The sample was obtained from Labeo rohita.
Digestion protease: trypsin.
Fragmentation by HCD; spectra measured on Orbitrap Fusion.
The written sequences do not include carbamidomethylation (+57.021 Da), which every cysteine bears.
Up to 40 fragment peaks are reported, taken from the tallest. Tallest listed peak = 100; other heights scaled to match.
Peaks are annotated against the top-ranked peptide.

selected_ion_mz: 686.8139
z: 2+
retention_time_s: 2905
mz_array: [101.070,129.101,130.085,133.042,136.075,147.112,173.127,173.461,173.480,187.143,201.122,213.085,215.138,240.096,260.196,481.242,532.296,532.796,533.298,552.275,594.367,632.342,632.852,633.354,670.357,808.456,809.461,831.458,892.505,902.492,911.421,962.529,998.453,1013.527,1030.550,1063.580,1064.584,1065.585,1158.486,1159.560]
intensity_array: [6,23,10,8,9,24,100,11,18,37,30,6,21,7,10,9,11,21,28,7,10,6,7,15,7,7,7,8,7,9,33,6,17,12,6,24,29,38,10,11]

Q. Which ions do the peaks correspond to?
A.
- y1+, 147.112
- y4+, 481.242
- y5+, 552.275
- y8+, 911.421
- y9+, 998.453
- y10+, 1158.486
- b2+, 215.138
- y1-H2O+, 129.101
- y1-NH3+, 130.085
- a2+, 187.143
- immonium C(cam), 133.042
- immonium Y, 136.075

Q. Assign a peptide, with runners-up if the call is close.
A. LTCSPDFAYGNK
Est. probability: 0.99

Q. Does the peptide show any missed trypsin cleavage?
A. No missed cleavages.

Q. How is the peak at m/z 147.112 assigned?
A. The peak at m/z 147.112 is assigned to y1+, which represents the last residue (K), charge 1+.

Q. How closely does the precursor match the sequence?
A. Error in ppm: +0.3 (calculated m/z 686.8137).